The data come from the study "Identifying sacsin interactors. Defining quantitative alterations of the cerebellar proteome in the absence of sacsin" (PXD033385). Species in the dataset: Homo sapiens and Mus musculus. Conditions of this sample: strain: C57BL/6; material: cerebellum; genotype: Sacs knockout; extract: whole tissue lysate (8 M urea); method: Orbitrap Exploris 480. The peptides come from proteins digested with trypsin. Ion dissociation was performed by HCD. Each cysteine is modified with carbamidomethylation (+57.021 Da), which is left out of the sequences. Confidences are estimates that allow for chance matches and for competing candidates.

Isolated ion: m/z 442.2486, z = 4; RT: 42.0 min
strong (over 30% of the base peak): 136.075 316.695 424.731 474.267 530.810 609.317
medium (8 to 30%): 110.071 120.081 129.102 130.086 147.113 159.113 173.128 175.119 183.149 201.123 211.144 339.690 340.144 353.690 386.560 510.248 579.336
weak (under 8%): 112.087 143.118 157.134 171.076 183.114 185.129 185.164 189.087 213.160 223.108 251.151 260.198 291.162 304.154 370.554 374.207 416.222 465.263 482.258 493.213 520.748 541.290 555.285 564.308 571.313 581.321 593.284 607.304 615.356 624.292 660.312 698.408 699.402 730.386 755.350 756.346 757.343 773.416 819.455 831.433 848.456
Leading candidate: MAHLGVPIVTDSTLRR
Posterior probability: 0.99
Calculated mass: 1764.9669 Da
Error: -0.9 ppm
Intensity explained: 69%
Bonds covered: 9 of 15
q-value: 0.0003
Species: Homo sapiens
Observed mass: 1764.965 Da
Cleavage: one end was not made by the enzyme
Order not fixed by the main ion series: M1-H3, L4-G5, S12-R15
Assigned peaks: 175.119 [y1], 316.695 [y5²⁺], 374.207 [y6²⁺], 848.456 [y7], 424.731 [y7²⁺], 474.267 [y8²⁺], 530.810 [y9²⁺], 579.336 [y10²⁺], 386.560 [y10³⁺], 340.144 [b3], 510.248 [b5], 609.317 [b6], 353.690 [b7²⁺], 819.455 [b8], 615.356 [y5-NH3], 730.386 [y6-NH3], 831.433 [y7-NH3], 416.222 [y7-NH3²⁺], 465.263 [y8-H2O²⁺], 482.258 [a5], 581.321 [a6], 171.076 [int(ST-H2O)], 173.128 [int(VT-CO)], 183.114 [int(VT-H2O)], 183.149 [int(PI-CO)], 185.164 [int(IV-CO)], 189.087 [int(ST)], 201.123 [int(VT)], 211.144 [int(PI)], 213.160 [int(IV)], 251.151 [int(HL)], 110.071 [imm. H], 112.087 [imm. R-NH3]